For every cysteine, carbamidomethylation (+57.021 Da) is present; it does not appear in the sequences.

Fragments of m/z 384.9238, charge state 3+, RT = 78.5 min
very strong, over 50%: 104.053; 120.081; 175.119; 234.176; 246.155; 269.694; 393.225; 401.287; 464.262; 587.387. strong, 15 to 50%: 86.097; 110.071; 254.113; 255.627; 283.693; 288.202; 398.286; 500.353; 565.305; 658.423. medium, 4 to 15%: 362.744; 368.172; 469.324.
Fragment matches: imm. L/I at 86.097 | y1 at 175.119 | b5 2+ at 283.693 | y2 at 288.202 | b3 at 398.286 | y3 at 401.287 | y4 at 500.353 | y5 at 587.387 | y6 at 658.423
Suggested sequence: RKLPASVLLR (0.99)
Modified residues: none; Elemental formula: C52H97N17O12; Calculated monoisotopic mass: 1151.7503 Da; Intensity explained: 41%; Cleavages seen: 7 of 9; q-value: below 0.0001; Source protein: DNA-directed RNA polymerase subunit beta (rpoB, Q88QP2); Residues: 206-215; Species: Pseudomonas putida; Neutral mass: 1151.750 Da; Order taken from the database: R1-L3
Probably co-isolated: MVHSMTAFAR, charge 3, m/z 384.19; its peaks: y2 at 246.155 | b3 at 368.172 | y3 at 393.225 | y4 at 464.262 | y5 at 565.305

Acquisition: organism=Pseudomonas putida KT2440. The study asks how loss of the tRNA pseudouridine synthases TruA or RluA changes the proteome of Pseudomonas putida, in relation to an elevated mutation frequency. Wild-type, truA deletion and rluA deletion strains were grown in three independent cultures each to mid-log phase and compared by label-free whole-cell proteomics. Conditions of this sample: strain: PaW85 (KT2440 isogenic); material: whole cells; genotype: rluA deletion; medium: M9 glucose + casamino acids; time: mid-log phase. The proteins were cleaved with trypsin. The peptides were measured on LTQ Orbitrap XL.